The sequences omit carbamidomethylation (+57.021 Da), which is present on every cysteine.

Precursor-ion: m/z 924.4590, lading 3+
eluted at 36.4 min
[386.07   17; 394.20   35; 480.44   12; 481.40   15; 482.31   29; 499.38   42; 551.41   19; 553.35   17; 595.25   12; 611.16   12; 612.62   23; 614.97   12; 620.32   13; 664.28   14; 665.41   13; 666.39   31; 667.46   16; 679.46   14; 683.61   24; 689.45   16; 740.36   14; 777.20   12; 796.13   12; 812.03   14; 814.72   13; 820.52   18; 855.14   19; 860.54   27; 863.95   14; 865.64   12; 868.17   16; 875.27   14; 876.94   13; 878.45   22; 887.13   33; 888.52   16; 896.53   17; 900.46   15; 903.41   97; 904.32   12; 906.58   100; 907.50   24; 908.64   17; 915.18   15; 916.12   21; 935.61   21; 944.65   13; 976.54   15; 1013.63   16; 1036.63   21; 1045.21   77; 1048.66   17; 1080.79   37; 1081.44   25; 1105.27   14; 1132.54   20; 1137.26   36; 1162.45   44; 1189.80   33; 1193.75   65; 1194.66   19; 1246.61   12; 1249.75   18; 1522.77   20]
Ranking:
1) SNAILLAHDGASVGVGM(+15.99)GQVNRVDSCK - 0.99
Calculated monoisotopic mass: 2770.3490 Da | Error: +2.2 ppm | Cleavages seen: 12 of 26 | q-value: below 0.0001 | Measured neutral mass: 2770.355 Da | Order taken from the database: S1-I4, G10-A11, S12-V13, G14-M17, Q19-V20, N21-D24, S25-K27
What each peak is: y3 at 394.20; b5-H2O at 481.40; b5-NH3 at 482.31; b5 at 499.38; y9²⁺ at 553.35; b8 at 820.52; y16²⁺ at 855.14; y7 at 878.45; b9 at 935.61; y19²⁺ at 976.54; y20²⁺ at 1045.21; y21²⁺ at 1080.79; b12-H2O or b23²⁺ at 1132.54; y22²⁺ at 1137.26; y10 at 1162.45; b24²⁺ at 1189.80; y23²⁺ at 1193.75; b13 at 1249.75; y14 at 1522.77

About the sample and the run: Source species: Cutibacterium granulosum DSM 20700. Cleavage enzyme: trypsin. Instrument: Orbitrap Fusion Lumos, CID. Fragment masses are of low resolution, good to about 0.5 m/z.